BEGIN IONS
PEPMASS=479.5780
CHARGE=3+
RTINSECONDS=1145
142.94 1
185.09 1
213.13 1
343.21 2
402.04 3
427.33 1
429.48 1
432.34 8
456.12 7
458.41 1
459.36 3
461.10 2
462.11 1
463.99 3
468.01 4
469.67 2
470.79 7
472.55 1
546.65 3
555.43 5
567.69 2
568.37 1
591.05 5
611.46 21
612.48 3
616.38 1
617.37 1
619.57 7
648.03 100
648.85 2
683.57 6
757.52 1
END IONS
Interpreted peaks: y9++ = 555.43, y10++ +A = 591.05, y11++ +G = 619.57, y12++ +G = 648.03, y12+++ = 432.34, y13++ +A = 683.57, b6 = 456.12
Matches: {"AAGGAQKPLM(ox)DYAK": "secure"}
Theoretical neutral mass: 1435.7130 Da
Precursor mass error: -0.5 ppm
Backbone bonds with an ion: 6 of 13
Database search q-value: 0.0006
Measured neutral mass: 1435.712 Da
Order not fixed by the main ion series: K7-K14

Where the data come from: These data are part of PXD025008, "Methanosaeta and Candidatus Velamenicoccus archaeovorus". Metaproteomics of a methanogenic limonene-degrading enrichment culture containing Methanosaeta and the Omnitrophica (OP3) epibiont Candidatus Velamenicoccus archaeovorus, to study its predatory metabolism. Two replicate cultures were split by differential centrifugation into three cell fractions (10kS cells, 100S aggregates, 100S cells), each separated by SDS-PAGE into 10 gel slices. Experimental condition: run type: fraction series; organism: Methanosaeta and Candidatus Velamenicoccus archaeovorus (enrichment culture); material: cells; medium: methanogenic medium with limonene as carbon source; fraction: gel slice 10. Digest: trypsin. MS2 spectra: CID, acquired on LTQ Orbitrap Velos. MS2 resolution: low (0.5 m/z tolerance).